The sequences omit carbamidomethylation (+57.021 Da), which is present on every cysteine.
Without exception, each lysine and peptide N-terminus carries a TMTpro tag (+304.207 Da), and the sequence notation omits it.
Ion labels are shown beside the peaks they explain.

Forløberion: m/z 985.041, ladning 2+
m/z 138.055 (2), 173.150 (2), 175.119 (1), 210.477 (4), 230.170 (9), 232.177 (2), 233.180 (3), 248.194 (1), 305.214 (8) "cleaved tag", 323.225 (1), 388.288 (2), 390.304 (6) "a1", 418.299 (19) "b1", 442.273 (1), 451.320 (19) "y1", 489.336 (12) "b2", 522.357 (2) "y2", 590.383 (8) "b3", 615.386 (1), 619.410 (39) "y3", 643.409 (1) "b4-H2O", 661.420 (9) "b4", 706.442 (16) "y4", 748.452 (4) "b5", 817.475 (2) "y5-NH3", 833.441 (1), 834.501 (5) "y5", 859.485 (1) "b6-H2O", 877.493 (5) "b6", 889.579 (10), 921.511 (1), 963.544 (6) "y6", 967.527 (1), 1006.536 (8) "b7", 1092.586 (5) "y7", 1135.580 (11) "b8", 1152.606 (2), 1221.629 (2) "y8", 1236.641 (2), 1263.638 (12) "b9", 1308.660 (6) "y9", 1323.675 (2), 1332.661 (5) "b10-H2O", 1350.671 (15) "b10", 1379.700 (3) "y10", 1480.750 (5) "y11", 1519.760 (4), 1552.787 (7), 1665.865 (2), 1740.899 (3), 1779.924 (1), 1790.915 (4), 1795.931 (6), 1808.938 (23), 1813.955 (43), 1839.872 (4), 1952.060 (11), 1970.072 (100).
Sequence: LATASEEEQSPAK
Confidence: 0.99
Calculated mass: 1968.0661 Da | From protein: TP53-binding protein 1 (TP53BP1, A0A9F5IT89) | Position in protein: 1316-1328 | Protein's organism: Python bivittatus | Measured neutral mass: 1968.067 Da

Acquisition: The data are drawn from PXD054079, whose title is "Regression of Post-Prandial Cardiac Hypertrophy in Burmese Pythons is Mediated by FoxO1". Sample from Python bivittatus. Conditions of this sample: material: heart ventricle tissue; mixed: pooled feeding timepoints (TMT multiplex). Protein cleavage by trypsin. The spectra were recorded on Q Exactive HF-X. Note that fragments of known charge are reported as if singly charged.